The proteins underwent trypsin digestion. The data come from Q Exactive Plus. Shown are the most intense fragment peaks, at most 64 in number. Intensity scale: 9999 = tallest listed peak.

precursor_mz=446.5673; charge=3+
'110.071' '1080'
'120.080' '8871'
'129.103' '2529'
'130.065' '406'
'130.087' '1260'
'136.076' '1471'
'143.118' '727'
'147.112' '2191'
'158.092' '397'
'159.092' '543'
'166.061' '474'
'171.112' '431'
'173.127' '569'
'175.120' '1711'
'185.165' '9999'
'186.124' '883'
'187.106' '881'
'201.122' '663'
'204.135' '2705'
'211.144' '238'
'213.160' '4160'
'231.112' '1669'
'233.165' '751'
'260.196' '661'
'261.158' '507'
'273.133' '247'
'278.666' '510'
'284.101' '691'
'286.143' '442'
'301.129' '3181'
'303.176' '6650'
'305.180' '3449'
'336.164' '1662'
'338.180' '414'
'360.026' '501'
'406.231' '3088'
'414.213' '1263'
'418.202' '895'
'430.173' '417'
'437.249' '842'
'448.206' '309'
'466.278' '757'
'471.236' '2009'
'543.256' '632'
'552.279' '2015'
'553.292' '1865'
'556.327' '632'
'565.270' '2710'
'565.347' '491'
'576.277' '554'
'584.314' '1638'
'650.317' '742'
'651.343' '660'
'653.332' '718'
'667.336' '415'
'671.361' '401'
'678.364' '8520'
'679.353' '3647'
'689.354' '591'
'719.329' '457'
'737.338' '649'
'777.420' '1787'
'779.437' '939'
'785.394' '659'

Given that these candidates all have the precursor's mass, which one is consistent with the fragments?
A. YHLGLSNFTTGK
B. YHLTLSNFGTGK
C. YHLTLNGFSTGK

(A)

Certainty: very strong
Peak identities:
immonium F	120.080
y3	305.180
b2	301.129
y4	406.231
y2	204.135
y1-H2O	129.103
y1	147.112
b4	471.236
y5	553.292
b5	584.314
immonium Y	136.076
b3	414.213
y1-NH3	130.087
immonium H	110.071
y2-H2O	186.124
y2-NH3	187.106
y6-NH3	650.317
b6-H2O	653.332
b7	785.394
y7-NH3	737.338
a5	556.327
y6	667.336
b6	671.361
a2	273.133